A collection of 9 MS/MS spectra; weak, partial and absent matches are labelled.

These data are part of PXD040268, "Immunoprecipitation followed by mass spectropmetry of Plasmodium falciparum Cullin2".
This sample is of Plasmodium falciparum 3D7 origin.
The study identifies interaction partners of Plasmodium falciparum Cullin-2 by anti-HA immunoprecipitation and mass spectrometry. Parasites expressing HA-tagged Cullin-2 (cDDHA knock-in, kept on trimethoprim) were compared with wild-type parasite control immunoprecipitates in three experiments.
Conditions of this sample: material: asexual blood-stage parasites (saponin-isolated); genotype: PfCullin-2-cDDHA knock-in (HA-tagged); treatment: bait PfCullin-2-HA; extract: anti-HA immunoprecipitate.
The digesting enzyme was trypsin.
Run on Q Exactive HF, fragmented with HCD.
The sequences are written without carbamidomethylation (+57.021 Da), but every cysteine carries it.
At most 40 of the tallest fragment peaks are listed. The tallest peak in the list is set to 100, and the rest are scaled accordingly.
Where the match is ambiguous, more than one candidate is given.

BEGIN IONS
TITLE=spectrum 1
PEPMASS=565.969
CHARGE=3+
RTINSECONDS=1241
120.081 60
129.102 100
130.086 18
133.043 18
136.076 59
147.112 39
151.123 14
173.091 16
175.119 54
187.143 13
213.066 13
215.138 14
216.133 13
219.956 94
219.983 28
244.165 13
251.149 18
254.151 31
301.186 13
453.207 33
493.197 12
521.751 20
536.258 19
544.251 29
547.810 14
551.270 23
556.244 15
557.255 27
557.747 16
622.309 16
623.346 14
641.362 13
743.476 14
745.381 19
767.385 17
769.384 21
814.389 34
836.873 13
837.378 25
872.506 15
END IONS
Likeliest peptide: unassigned
Precursor neutral mass: 1694.885 Da

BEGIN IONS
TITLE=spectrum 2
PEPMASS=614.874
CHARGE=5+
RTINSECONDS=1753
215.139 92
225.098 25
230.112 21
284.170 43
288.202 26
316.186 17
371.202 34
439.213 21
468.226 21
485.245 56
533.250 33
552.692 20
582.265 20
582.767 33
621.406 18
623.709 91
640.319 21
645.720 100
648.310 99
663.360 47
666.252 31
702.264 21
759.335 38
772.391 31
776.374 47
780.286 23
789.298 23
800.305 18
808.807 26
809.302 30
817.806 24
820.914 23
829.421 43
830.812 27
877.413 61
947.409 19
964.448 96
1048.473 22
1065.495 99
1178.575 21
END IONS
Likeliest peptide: unidentified
Precursor neutral mass: 3069.334 Da

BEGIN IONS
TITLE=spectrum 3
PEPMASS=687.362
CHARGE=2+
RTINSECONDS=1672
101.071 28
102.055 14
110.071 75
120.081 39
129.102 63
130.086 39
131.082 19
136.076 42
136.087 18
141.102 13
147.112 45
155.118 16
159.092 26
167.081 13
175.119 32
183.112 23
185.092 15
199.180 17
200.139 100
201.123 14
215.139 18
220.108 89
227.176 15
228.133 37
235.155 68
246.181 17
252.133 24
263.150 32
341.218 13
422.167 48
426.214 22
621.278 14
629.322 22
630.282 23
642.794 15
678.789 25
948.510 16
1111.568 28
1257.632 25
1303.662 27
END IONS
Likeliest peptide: [Delta:H(2)C(2)]-VHYMLTEEVVK (toss-up, 40%)
Precursor neutral mass: 1372.709 Da
Annotated peaks:
| m/z | ion |
|---|---|
| 102.055 | imm E |
| 110.071 | imm H |
| 129.102 | y1-H2O |
| 130.086 | y1-NH3 |
| 136.076 | imm Y |
| 147.112 | y1 |
| 235.155 | a2 |
| 246.181 | y2 |
| 263.150 | b2 |
| 426.214 | b3 |
| 948.510 | y8 |
| 1111.568 | y9 |

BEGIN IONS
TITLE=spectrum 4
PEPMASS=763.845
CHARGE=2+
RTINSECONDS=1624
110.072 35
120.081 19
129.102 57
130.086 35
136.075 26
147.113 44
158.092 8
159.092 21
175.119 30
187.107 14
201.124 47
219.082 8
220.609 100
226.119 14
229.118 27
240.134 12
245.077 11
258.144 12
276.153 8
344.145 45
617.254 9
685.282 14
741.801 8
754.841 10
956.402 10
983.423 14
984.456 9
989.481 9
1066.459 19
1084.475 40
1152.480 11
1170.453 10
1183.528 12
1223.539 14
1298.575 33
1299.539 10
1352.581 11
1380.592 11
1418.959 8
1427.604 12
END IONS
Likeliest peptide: VEDVTEELENAEK and a sodium ion in place of a proton (+21.982 Da), position not fixed by the fragments (very likely, 90%)
Precursor neutral mass: 1525.675 Da
Annotated peaks:
| m/z | ion |
|---|---|
| 129.102 | y1-H2O |
| 130.086 | y1-NH3 |
| 147.113 | y1 |
| 201.124 | a2 |
| 229.118 | b2 |
| 245.077 | internal ED |
| 258.144 | y2-H2O |
| 276.153 | y2 |
| 344.145 | b3 |
| 754.841 | prec-H2O++ |
| 983.423 | y8 |
| 1066.459 | b9 |
| 1084.475 | y9 |
| 1183.528 | y10 |
| 1298.575 | y11 |
| 1352.581 | a12 |
| 1380.592 | b12 |
| 1427.604 | y12 |

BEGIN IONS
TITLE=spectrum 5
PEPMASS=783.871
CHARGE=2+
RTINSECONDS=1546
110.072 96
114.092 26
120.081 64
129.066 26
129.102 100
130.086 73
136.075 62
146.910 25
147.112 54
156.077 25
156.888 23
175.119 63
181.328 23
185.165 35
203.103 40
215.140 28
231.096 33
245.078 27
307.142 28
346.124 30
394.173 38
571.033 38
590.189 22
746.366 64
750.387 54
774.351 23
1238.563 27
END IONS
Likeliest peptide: TEDEDIIKDISCK via the M+1 peak (near certain, 99%)
Modified residues: only the fixed ones
Molecular formula: C64H108N16O27S
Calculated mass: 1564.7291 Da
Precursor neutral mass: 1565.727 Da (M+1 peak)
Residues the ladder does not order: T1-E2, E4-D5, K8-I10
Annotated peaks:
| m/z | ion |
|---|---|
| 129.102 | y1-H2O |
| 130.086 | y1-NH3 |
| 147.112 | y1 |
| 203.103 | a2 |
| 231.096 | b2 |
| 307.142 | y2 |
| 346.124 | b3 |
| 394.173 | y3 |
| 590.189 | b5 |
| 750.387 | y6 |

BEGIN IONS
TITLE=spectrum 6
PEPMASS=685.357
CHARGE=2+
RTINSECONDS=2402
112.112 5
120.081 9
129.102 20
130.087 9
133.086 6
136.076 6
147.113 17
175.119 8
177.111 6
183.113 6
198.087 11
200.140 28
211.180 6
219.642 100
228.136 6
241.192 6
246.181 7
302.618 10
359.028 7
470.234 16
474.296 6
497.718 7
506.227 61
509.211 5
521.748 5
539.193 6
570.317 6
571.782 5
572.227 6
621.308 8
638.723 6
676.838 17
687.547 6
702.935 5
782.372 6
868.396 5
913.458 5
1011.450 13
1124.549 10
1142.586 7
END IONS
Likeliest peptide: NLGDVVLFDIVK plus a calcium ion in place of two protons (+37.947 Da), site not determined (toss-up, 40%)
Precursor neutral mass: 1368.699 Da
Annotated peaks:
| m/z | ion |
|---|---|
| 120.081 | imm F |
| 129.102 | y1-H2O |
| 130.087 | y1-NH3 |
| 147.113 | y1 |
| 200.140 | a2 |
| 228.136 | b2 |
| 246.181 | y2 |
| 474.296 | y4 |
| 571.782 | y10++ |
| 676.838 | prec-NH3++ |
| 1011.450 | b9 |
| 1124.549 | b10 |
| 1142.586 | y10 |

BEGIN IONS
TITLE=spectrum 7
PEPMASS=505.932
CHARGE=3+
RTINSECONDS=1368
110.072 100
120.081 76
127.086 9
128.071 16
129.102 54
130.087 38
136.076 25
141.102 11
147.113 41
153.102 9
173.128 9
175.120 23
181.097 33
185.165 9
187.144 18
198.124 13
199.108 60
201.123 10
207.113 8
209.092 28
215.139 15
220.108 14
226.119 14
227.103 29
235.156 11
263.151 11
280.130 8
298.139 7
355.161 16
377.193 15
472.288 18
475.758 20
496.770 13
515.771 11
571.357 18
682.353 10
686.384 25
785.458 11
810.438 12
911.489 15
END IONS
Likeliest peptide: [Delta:H(2)C(2)]-EAAGIHTTTFNSIK (long shot, 35%)
Precursor neutral mass: 1514.774 Da
Annotated peaks:
| m/z | ion |
|---|---|
| 110.072 | imm H |
| 120.081 | imm F |
| 128.071 | a1 |
| 129.102 | y1-H2O |
| 130.087 | y1-NH3 |
| 147.113 | y1 |
| 173.128 | internal SI-CO |
| 199.108 | a2 |
| 201.123 | internal SI |
| 209.092 | b2-H2O |
| 227.103 | b2 |
| 280.130 | b3-H2O |
| 298.139 | b3 |
| 355.161 | b4 |
| 515.771 | y9-H2O++ |
| 810.438 | y7 |
| 911.489 | y8 |

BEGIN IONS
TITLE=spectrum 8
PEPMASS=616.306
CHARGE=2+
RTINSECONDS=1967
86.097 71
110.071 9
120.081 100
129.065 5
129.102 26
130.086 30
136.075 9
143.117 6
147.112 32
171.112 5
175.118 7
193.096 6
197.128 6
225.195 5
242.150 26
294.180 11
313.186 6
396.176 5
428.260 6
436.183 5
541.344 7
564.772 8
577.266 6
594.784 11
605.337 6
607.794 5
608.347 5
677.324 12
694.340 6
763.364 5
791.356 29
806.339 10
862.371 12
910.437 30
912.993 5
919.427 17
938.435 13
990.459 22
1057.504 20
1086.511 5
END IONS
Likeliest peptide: AGLALNDNFFK with a sodium ion in place of a proton (+21.982 Da) (unlocalised) (very likely, 90%)
Precursor neutral mass: 1230.597 Da
Annotated peaks:
| m/z | ion |
|---|---|
| 86.097 | imm L/I |
| 120.081 | imm F |
| 129.065 | b2 |
| 129.102 | y1-H2O |
| 130.086 | y1-NH3 |
| 143.117 | internal GL-CO |
| 147.112 | y1 |
| 171.112 | internal GL |
| 242.150 | b3 |
| 294.180 | y2 |
| 313.186 | b4 |
| 607.794 | prec-NH3++ |
| 677.324 | b7 |
| 763.364 | a8 |
| 791.356 | b8 |
| 806.339 | y6 |
| 910.437 | a9 |
| 919.427 | y7 |
| 938.435 | b9 |
| 990.459 | y8 |
| 1086.511 | y9-NH3 |

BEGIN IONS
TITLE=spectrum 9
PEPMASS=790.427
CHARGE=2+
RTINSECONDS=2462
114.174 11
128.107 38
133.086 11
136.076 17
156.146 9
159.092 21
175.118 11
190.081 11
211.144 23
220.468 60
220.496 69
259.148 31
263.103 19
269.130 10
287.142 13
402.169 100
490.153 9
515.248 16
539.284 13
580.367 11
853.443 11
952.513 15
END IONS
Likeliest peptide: [Acetyl]-LMDIIVNSLYTQK (very likely, 85%)
Modified residues: acetylation on the N-terminus
Molecular formula: C71H118N16O22S
Calculated mass: 1578.8327 Da
Precursor neutral mass: 1578.839 Da
Residues the ladder does not order: L1-M2, N7-L9, Y10-K13
Annotated peaks:
| m/z | ion |
|---|---|
| 128.107 | a1 |
| 136.076 | imm Y |
| 259.148 | a2 |
| 269.130 | b2-H2O |
| 287.142 | b2 |
| 402.169 | b3 |
| 515.248 | b4 |
| 539.284 | y4 |
| 853.443 | y7 |
| 952.513 | y8 |